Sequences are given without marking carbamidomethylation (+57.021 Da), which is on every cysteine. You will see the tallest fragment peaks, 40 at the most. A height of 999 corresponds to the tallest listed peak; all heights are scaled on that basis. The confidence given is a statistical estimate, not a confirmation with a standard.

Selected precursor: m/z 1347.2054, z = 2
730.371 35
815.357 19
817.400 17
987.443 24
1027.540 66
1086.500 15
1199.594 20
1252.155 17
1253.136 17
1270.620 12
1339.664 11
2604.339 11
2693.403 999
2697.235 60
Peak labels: y9 (730.371), y10 (817.400), y12 (1027.540), b7 (815.357), b9 (987.443), b10 (1086.500), b11 (1199.594), b12 (1270.620), b26 2+ (1252.155), b27 (2604.339), precursor (2693.403)
Top hit: REEEEAATAVIAPSLVPLSPGAGASVTA (0.90)
Modified residues: none; Chemical formula: C116H193N31O42; Intensity explained: 93%; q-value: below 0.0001; Protein's organism: Caulobacter vibrioides; Precursor neutral mass: 2692.396 Da; Stretches of unproven order: R1-A7, T8-A9, P13-V16, P17-L18, P20-V26

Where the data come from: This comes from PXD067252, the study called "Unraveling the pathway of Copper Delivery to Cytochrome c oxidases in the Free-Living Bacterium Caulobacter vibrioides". Sample from Caulobacter vibrioides NA1000. Sample conditions: strain: NA1000; material: whole cells. Proteolytic enzyme: trypsin. MS used: timsTOF Pro.